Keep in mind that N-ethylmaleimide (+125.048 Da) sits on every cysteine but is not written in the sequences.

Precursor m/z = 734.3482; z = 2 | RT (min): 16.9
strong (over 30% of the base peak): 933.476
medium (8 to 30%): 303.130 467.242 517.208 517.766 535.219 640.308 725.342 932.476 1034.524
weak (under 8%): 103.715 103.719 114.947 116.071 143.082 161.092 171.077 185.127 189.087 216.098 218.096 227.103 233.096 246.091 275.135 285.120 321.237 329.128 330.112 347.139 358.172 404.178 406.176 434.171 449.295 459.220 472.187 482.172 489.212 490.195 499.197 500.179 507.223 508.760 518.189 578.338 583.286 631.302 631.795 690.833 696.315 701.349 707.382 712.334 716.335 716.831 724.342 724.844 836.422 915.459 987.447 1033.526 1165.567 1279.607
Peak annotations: 161.092 -> a_2 | 171.077 -> b_2-H2O | 185.127 -> y_1 | 189.087 -> b_2 | 216.098 -> internal TN | 218.096 -> internal NM-CO | 227.103 -> internal PE | 233.096 -> internal MT | 246.091 -> internal NM | 275.135 -> a_3 | 285.120 -> b_3-H2O | 303.130 -> b_3 | 321.237 -> y_2 | 329.128 -> internal TNM-H2O | 347.139 -> internal TNM | 406.176 -> a_4 | 434.171 -> b_4 | 449.295 -> y_3 | 467.242 -> y_7^2+ | 507.223 -> a_5 | 508.760 -> y_8-H2O^2+ | 517.208 -> b_5-H2O | 517.766 -> y_8^2+ | 518.189 -> b_5-NH3 | 535.219 -> b_5 | 578.338 -> y_4 | 583.286 -> y_9^2+ | 631.302 -> y_10-H2O^2+ | 631.795 -> y_10-NH3^2+ | 640.308 -> y_10^2+ | 690.833 -> y_11^2+ | 707.382 -> y_5 | 725.342 -> precursor-H2O^2+ | 836.422 -> y_6 | 915.459 -> y_7-H2O | 933.476 -> y_7 | 1034.524 -> y_8 | 1165.567 -> y_9 | 1279.607 -> y_10
Putative peptide: STNMTPEEEQK(+8.01)R(+10.01)
P(correct): 99%
Other possibilities: none
Error: +1.9 ppm; Cleavages seen: 11 of 11; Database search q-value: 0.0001; Precursor neutral mass: 1466.682 Da; Order not fixed by the main ion series: none

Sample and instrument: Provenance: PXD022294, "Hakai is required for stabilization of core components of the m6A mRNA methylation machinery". In terms of species, the sample is from Drosophila melanogaster. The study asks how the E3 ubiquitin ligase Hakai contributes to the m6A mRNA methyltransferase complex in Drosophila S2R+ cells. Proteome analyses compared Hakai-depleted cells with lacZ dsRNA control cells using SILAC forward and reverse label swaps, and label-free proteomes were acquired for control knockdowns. Sample conditions: strain: S2R+; material: cells; silac mix: Hakai knockdown (heavy) vs lacZ control knockdown (light), forward. The protease used was trypsin. Spectra were acquired by HCD fragmentation; the instrument was Q Exactive Plus.